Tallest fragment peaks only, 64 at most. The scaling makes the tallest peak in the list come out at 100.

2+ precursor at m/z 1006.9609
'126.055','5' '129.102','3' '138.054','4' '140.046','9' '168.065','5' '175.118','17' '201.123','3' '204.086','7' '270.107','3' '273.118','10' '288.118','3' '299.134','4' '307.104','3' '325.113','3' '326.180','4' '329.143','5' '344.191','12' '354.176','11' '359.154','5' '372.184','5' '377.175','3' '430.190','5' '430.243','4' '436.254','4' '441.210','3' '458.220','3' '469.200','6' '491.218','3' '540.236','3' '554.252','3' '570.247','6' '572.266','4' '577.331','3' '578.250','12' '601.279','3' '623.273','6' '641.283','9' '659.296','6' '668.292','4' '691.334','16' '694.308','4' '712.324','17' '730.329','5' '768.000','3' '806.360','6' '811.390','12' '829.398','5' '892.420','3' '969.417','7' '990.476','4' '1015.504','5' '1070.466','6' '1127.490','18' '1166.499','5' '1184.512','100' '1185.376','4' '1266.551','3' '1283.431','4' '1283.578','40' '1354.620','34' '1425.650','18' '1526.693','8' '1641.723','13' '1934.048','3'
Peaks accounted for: y1 at 175.12; y3 at 377.18; y4 at 491.22; y5 at 578.25; y6 at 691.33; y7 at 806.36; y8 at 969.42; y9 at 1070.47; y10 at 1127.49; y11 at 1184.51; y12 at 1283.58; y13 at 1354.62; y14 at 1425.65; y15 at 1526.69; y16 at 1641.72; b4 at 273.12; b5 at 372.18; b8 at 659.30; b9 at 730.33; b10 at 829.40; y11-H2O at 1166.50; y12-NH3 at 1266.55; b5-H2O at 354.18; b6-H2O at 469.20; b7-H2O at 570.25; b8-H2O at 641.28; b9-H2O at 712.32; b10-H2O at 811.39; a5 at 344.19; int IS at 201.12; int DTA-H2O at 270.11; int DTA at 288.12; int GGVD at 329.14; int DTAA at 359.15; int DISN at 430.19
Rank 1: GTGGVDTAAVGGTYDISNSDR [0.99]
Precursor error: -0.5 ppm
Backbone bonds with an ion: 16 of 20
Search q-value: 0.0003
From protein: Creatine kinase B-type-like (LOC116301274, A0A6P8IH34)
Position in protein: 353-373
Measured neutral mass: 2011.907 Da

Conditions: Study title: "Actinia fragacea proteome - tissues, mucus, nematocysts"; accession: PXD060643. In terms of species, the sample is from Actinia fragacea. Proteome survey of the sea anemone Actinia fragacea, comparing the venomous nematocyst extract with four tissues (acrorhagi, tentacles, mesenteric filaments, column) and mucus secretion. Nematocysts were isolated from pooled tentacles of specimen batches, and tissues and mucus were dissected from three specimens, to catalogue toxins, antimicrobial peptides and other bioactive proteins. Sample details: extract: SDT buffer protein extract, trypsin digest. Proteolysis was carried out with trypsin. Spectra were acquired on Q Exactive HF.